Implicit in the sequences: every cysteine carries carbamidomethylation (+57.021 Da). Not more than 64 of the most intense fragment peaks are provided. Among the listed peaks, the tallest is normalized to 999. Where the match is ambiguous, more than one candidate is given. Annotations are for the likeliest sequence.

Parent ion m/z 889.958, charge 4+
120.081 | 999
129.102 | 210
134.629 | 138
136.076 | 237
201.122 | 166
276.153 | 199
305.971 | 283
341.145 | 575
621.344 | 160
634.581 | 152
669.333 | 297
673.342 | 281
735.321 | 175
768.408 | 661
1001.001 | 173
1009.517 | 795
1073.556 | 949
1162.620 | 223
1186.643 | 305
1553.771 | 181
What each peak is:
- 276.153: y2 +EK
- 735.321: y6
- 1073.556: y9 +PIK
- 1186.643: y10 +L
- 1009.517: y17^2+
- 673.342: y17^3+
- 201.122: b2 +IS
- 669.333: b6
- 768.408: b7 +V
- 1162.620: b11
- 129.102: y1-H2O
- 1001.001: y17-NH3^2+
- 341.145: int. EPN
- 120.081: immonium F
- 136.076: immonium Y
Possible identities:
#1 ISSLMHVPPSLFTEPNEISQYLPIKEAVCEK (fairly high, 90%)
Modifications: only the fixed ones
Elemental formula: C160H254N38O49S2
Monoisotopic mass: 3555.7993 Da
Intensity explained: 87%
Cleavages seen: 9 of 30
Protein match: TIP41-like protein (TIPRL, O75663)
Organism: Homo sapiens
Observed mass: 3555.803 Da

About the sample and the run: Sample from Homo sapiens. Sample conditions: run type: fraction series; material: kidney cortex biopsy, pooled; fraction: gel slice 17. Protein digestion was performed with trypsin. Measurements were performed with Q Exactive HF as the instrument.